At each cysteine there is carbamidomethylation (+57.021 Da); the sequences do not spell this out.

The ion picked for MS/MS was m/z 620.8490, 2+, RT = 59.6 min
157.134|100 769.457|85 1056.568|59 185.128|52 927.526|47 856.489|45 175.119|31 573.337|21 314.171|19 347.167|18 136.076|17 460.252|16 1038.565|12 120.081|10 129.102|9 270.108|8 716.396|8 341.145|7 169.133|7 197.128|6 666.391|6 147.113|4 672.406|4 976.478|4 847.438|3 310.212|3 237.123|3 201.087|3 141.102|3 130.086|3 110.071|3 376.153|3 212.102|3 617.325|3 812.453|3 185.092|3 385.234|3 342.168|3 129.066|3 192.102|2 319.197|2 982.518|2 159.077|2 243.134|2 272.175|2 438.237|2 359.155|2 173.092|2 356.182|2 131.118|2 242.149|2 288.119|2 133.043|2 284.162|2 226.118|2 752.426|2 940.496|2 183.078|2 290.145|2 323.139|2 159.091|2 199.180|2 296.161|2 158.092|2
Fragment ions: {"175.119": "y1", "290.145": "y2", "347.167": "y3", "460.252": "y4", "573.337": "y5", "672.406": "y6", "769.457": "y7", "385.234": "y7++", "856.489": "y8", "927.526": "y9", "1056.568": "y10", "185.128": "b2", "314.171": "b3", "158.092": "y1-NH3", "752.426": "y7-NH3", "1038.565": "y10-H2O", "296.161": "b3-H2O", "157.134": "a2", "159.077": "internal AS", "169.133": "internal PV-CO", "173.092": "internal EA-CO", "183.078": "internal EA-H2O", "185.092": "internal SP", "197.128": "internal PV", "201.087": "internal EA", "243.134": "internal IE", "270.108": "internal EAS-H2O", "284.162": "internal SPV", "288.119": "internal EAS", "310.212": "internal PVL"}
Peptide: AIEASPVLIGDR
Posterior probability: 99%
PTMs: none
Chemical formula: C54H93N15O18
Error: +0.9 ppm
Share of listed intensity explained: 81%
Protein match: NTF2 domain-containing protein (A0A3Q7H2F5)
Taxon: Solanum lycopersicum
Neutral mass: 1239.683 Da
Residues the ladder does not order: A1-I2

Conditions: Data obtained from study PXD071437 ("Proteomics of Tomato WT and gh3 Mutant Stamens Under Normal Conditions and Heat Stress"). Species sampled: Solanum lycopersicum. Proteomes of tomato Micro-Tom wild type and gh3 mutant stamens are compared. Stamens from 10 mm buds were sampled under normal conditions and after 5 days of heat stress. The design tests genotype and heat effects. Stamens ground, lysed in SDT buffer, FASP tryptic digestion, nano-UPLC coupled to Q Exactive Plus orbitrap mass spectrometer. Experimental condition: strain: Micro-Tom; material: stamens from 10 mm floral buds. The protease here was trypsin.